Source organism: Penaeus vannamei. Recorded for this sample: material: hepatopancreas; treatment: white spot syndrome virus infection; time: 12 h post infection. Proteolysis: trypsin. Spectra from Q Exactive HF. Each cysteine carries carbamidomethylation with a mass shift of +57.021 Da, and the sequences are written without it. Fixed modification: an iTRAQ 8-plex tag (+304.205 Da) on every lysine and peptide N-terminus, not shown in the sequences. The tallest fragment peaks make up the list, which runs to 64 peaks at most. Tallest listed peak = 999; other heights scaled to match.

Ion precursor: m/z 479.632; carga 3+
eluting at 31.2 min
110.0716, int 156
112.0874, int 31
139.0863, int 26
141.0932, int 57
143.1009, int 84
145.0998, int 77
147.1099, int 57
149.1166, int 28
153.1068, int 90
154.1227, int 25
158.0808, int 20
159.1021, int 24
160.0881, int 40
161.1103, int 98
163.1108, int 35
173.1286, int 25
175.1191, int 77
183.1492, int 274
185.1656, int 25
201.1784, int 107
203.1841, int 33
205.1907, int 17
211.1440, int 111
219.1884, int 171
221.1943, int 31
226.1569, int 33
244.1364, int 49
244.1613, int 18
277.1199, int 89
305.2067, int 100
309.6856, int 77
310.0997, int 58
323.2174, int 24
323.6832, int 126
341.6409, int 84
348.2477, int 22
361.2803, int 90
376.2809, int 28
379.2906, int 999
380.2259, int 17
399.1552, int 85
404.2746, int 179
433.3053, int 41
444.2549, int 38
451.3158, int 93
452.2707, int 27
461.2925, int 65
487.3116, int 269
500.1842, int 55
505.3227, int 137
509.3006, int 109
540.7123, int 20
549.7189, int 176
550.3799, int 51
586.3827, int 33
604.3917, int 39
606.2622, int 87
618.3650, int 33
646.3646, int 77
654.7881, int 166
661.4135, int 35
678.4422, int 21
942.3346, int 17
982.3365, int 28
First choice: FGHIQVK
Probability: 55%
Close rivals: none
Neutral mass: 1435.874 Da
Explained peaks: 451.3158: y1, 550.3799: y2, 678.4422: y3, 509.3006: b2, 646.3646: b3, 323.6832: b3++, 380.2259: b4++, 444.2549: b5++, 433.3053: y1-H2O, 661.4135: y3-NH3, 618.3650: a3, 110.0716: imm H